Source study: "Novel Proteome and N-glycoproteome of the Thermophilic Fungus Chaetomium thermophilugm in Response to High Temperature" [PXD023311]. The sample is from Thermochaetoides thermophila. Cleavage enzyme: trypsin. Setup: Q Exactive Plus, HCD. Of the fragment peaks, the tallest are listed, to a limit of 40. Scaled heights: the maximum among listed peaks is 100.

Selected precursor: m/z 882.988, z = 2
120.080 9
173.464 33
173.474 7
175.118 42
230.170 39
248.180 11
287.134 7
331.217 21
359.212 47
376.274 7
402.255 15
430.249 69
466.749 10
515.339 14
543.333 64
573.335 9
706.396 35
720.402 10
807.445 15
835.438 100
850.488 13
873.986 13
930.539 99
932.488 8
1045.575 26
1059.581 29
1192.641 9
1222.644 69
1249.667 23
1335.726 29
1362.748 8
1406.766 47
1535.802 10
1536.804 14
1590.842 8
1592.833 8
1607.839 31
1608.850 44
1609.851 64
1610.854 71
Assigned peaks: 175.12 is y1; 573.34 is y5; 720.40 is y6; 930.54 is y8; 1059.58 is y9; 1222.64 is y10; 1335.73 is y11; 1406.77 is y12; 359.21 is b1; 430.25 is b2; 543.33 is b3; 706.40 is b4; 835.44 is b5; 932.49 is b6; 1045.58 is b7; 1192.64 is b8; 1249.67 is b9; 1362.75 is b10; 287.13 is y2-NH3; 331.22 is a1; 402.26 is a2; 515.34 is a3; 807.45 is a5; 873.99 is parent-H2O^2; 120.08 is immonium F; 230.17 is tag ion
ID: [+229.1629]-EAIYEPIFGIVER (almost certain)
Modified residues: a TMT 6/10/11-plex tag on the N-terminus
Molecular formula: C80[13C]4H130N17[15N]O23
Species: Chaetomium thermophilum
Measured neutral mass: 1763.961 Da